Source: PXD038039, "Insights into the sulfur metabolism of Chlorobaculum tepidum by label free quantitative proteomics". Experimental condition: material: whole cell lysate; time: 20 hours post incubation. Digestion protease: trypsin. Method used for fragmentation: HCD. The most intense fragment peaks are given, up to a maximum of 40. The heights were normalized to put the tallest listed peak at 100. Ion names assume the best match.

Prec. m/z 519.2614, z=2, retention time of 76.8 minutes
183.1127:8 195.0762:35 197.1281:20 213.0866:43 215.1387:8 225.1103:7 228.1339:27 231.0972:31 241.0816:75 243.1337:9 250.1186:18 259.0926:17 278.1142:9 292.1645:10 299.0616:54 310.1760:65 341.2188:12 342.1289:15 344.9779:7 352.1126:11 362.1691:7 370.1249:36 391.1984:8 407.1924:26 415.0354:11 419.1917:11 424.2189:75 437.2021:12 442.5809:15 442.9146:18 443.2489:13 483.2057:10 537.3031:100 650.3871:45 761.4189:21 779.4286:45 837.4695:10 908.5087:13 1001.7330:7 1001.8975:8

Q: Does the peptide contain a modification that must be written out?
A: No modification to report.

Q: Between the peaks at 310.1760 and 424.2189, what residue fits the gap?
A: The peaks are 114.0429 apart, matching asparagine (N) with residue mass 114.0429.

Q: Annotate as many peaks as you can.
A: 537.3031 (y4); 424.2189 (y3); 241.0816 (b2-H2O); 310.1760 (y2); 650.3871 (y5); 779.4286 (y6); 370.1249 (b3-H2O); 231.0972 (a2); 228.1339 (int(LN)); 407.1924 (y3-NH3); 761.4189 (y6-H2O); 250.1186 (int(NY-CO)); 259.0926 (b2); 341.2188 (int(LLN)); 483.2057 (b4-H2O); 292.1645 (y2-H2O); 243.1337 (int(EL)); 278.1142 (int(NY)); 215.1387 (int(EL-CO)); 391.1984 (int(LNY))

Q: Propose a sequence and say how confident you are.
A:
1. EEELLNYK 99%

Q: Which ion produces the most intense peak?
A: m/z 537.3031 is due to y4, that is, the last 4 residues (LNYK), charge 1+.

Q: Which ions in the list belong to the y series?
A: y2, y3, y4, y5 and y6.

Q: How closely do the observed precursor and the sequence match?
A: The calculated m/z equals 519.2611; accordingly, the error equals +0.5 ppm.